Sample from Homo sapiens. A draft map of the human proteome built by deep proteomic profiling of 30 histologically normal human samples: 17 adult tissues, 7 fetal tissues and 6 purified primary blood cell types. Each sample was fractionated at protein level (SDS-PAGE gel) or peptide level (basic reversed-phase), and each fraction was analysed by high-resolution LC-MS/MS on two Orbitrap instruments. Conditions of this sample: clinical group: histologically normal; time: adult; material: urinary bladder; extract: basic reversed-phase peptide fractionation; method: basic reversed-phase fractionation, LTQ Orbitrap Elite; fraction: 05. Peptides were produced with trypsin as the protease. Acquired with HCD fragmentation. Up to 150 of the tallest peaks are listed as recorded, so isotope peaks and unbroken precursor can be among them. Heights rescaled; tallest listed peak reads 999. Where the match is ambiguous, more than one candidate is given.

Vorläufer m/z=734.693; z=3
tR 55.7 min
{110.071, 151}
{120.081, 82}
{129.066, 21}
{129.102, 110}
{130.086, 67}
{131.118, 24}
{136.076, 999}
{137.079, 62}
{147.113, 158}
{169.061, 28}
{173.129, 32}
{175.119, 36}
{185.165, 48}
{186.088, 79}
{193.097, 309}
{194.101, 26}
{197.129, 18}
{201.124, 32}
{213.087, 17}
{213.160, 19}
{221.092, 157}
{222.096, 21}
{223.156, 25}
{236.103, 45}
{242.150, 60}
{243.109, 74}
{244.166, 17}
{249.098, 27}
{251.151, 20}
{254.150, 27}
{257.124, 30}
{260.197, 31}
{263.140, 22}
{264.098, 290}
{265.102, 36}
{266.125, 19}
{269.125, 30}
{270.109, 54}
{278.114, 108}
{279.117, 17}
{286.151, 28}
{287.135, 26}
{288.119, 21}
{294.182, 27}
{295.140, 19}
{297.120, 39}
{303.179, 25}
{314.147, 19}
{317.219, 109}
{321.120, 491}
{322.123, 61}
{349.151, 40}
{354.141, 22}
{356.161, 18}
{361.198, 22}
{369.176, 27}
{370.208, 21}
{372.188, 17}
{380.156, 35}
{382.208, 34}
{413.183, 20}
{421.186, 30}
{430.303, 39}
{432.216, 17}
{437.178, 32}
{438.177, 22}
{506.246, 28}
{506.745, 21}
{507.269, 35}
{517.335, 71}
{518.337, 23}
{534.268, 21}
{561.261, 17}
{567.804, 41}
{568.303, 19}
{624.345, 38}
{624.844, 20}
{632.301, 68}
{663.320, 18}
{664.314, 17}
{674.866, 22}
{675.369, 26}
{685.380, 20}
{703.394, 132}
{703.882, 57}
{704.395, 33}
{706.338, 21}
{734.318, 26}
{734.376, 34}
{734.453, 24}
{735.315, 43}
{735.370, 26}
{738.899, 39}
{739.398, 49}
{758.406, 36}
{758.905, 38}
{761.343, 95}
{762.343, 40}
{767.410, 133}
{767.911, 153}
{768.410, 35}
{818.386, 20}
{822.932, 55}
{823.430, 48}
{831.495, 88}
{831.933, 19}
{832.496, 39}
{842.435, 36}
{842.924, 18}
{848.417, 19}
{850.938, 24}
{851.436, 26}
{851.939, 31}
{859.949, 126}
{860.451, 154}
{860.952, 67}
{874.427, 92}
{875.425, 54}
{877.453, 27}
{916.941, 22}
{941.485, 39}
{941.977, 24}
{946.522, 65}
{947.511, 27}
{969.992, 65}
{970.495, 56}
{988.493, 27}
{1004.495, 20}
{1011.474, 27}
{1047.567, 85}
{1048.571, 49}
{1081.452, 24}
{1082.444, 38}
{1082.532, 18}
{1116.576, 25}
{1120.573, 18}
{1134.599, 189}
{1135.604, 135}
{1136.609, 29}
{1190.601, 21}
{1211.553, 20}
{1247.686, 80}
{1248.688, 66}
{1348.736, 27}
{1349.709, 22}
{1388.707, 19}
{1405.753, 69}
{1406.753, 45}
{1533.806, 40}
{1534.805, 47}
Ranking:
  [+43.0058]-GYGYGQGAGTLSTDKGESLGIK (confidence 99%)
PTMs: carbamylation on the N-terminus
Chemical formula: C94H148N26O35
Theoretical neutral mass: 2201.0600 Da
Cleavages seen: 18 of 21
Source protein: Cysteine and glycine-rich protein 1 (CSRP1, P21291)
Organism: Homo sapiens
Neutral mass: 2201.057 Da
Residues whose order the peaks leave open: G1-Y2, G5-Q6, G16-E17
Fragment annotation: y1 = 147.113, y2 = 260.197, y3 = 317.219, y4 = 430.303, y5 = 517.335, y7 = 703.394, y8 = 831.495, y9 = 946.522, y10 = 1047.567, y11 = 1134.599, y11²⁺ = 567.804, y12 = 1247.686, y12²⁺ = 624.345, y13 = 1348.736, y13²⁺ = 674.866, y14 = 1405.753, y15²⁺ = 738.899, y16 = 1533.806, y16²⁺ = 767.410, y18²⁺ = 859.949, y19²⁺ = 941.485, y20²⁺ = 969.992, b2 = 264.098, b3 = 321.120, y1-H2O = 129.102, y1-NH3 = 130.086, y16-H2O²⁺ = 758.406, y17-NH3²⁺ = 822.932, y18-H2O²⁺ = 850.938, a2 = 236.103, int GA = 129.066, int LS-CO = 173.129, int GQ = 186.088, int YG-CO = 193.097, int LS = 201.124, int YG = 221.092, int GQG = 243.109, int QGA = 257.124, int GYG = 278.114, int GAGT = 287.135, int GQGA = 314.147, int YGQ = 349.151, Imm-Y = 136.076, Imm-Y M+1 = 137.079, int YG-CO M+1 = 194.101, int YG M+1 = 222.096, b2 M+1 = 265.102, int GYG M+1 = 279.117, b3 M+1 = 322.123, y5 M+1 = 518.337, y11²⁺ M+1 = 568.303, y12²⁺ M+1 = 624.844, y13²⁺ M+1 = 675.369, y7 M+1 = 704.395, y15²⁺ M+1 = 739.398, y16-H2O²⁺ M+1 = 758.905, y16²⁺ M+1 = 767.911, y16²⁺ M+2 = 768.410, y17-NH3²⁺ M+1 = 823.430, y8 M+1 = 832.496, y18-H2O²⁺ M+1 = 851.436, y18-H2O²⁺ M+2 = 851.939, y18²⁺ M+1 = 860.451, y18²⁺ M+2 = 860.952, y20²⁺ M+1 = 970.495, y10 M+1 = 1048.571, y11 M+1 = 1135.604, y11 M+2 = 1136.609, y12 M+1 = 1248.688, y14 M+1 = 1406.753, y16 M+1 = 1534.805